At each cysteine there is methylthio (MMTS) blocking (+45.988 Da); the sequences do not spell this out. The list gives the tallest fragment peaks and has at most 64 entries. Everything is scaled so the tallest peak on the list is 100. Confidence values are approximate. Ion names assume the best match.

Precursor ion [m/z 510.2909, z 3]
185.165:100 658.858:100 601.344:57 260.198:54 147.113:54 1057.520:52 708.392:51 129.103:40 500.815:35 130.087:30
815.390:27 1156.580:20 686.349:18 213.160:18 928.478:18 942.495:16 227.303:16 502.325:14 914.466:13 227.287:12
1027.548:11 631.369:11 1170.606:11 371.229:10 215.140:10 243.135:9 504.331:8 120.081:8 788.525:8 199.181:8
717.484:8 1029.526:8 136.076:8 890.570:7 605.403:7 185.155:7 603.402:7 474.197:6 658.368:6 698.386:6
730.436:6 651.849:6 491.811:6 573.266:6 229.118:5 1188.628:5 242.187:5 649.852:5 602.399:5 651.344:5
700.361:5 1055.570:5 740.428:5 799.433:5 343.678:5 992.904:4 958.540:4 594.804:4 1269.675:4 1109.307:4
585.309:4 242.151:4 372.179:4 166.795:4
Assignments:
- y1 +K, 147.113
- y2 +L, 260.198
- y4 +LQ(deam), 502.325
- y5 +E, 631.369
- y6 +V, 730.436
- y8 +DI, 958.540
- y10++ +SR, 601.344
- y11++ +D, 658.858
- y12++ +V, 708.392
- b2 +LV, 213.160
- b6, 686.349
- b6++, 343.678
- b7 +I, 799.433
- b9 +VE, 1027.548
- b11 +LQ(deam), 1269.675
- y1-H2O, 129.103
- y1-NH3, 130.087
- y2-H2O, 242.187
- y3-H2O, 371.229
- y11-H2O++, 649.852
- a2, 185.165
- internal EL-CO, 215.140
- internal DI, 229.118
- internal EL, 243.135
- internal ELQ(deam), 372.179
- internal DSRD, 474.197
What it could be:
  LVDSRDIVELQ(deam)LK (prob. 98%)
Elemental formula: C67H117N17O23
Calculated mass: 1527.8508 Da
Intensity explained: 62%
Backbone bonds with an ion: 10 of 12
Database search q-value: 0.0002
Precursor neutral mass: 1527.851 Da
Order not shown by the fragments: S4-R5, L10-Q11

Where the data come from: Origin (species): Arabidopsis thaliana. Recorded for this sample: strain: Col-0; material: seedlings, 7-day-old; extract: streptavidin pull-down of biotinylated proteins, on-bead trypsin digest. The protease used was trypsin. Instrument: Orbitrap Exploris 480 (fragmentation by HCD).